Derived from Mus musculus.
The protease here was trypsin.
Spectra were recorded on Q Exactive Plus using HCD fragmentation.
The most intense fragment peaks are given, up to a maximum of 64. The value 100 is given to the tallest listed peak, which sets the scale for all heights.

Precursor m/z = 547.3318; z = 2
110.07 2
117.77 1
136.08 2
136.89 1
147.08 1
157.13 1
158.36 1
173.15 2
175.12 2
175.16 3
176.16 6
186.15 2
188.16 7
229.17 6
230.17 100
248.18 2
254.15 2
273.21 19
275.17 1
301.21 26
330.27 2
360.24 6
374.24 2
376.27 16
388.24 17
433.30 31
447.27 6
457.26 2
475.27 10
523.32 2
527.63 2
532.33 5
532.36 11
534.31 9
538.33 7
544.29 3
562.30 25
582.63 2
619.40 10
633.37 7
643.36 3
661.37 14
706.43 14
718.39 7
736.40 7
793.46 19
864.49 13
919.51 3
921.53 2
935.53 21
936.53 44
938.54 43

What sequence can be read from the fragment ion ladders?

Precursor: m/z 547.3318; charge: 2+; neutral mass: 1092.649 Da.

Reading the y ions from the C-terminus, with water plus a proton (19.018) as the start:
y1 376.27: +357.25 = K(+229.16)
y2 433.30: +57.03 = G
y3 532.36: +99.06 = V
y4 619.40: +87.04 = S
y5 706.43: +87.03 = S
y6 793.46: +87.03 = S
From the final y ion to the full peptide (MH+): 300.20 = A with the terminal +229.16

b ladder, read from the N-terminal end, beginning with a proton (1.007):
b1 301.21: +300.20 = A with the terminal +229.16
b2 388.24: +87.03 = S
b3 475.27: +87.03 = S
b4 562.30: +87.03 = S
b5 661.37: +99.07 = V
b6 718.39: +57.02 = G
(MH+ - H2O) less the final b ion: 357.26 = K(+229.16)

Calculated mass 1092.654 Da; matched peptide [TMT6plex]-ASSSVGK[TMT6plex].

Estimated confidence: 99%
Matched peaks: 230.17 is intact tag | 273.21 is a1+ | 301.21 is b1+ | 360.24 is a2+ | 376.27 is y1+ | 388.24 is b2+ | 433.30 is y2+ | 447.27 is a3+ | 457.26 is b3-H2O+ | 475.27 is b3+ | 532.36 is y3+ | 534.31 is a4+ | 538.33 is p-H2O++ | 544.29 is b4-H2O+ | 562.30 is b4+ | 619.40 is y4+ | 633.37 is a5+ | 643.36 is b5-H2O+ | 661.37 is b5+ | 706.43 is y5+ | 718.39 is b6+ | 793.46 is y6+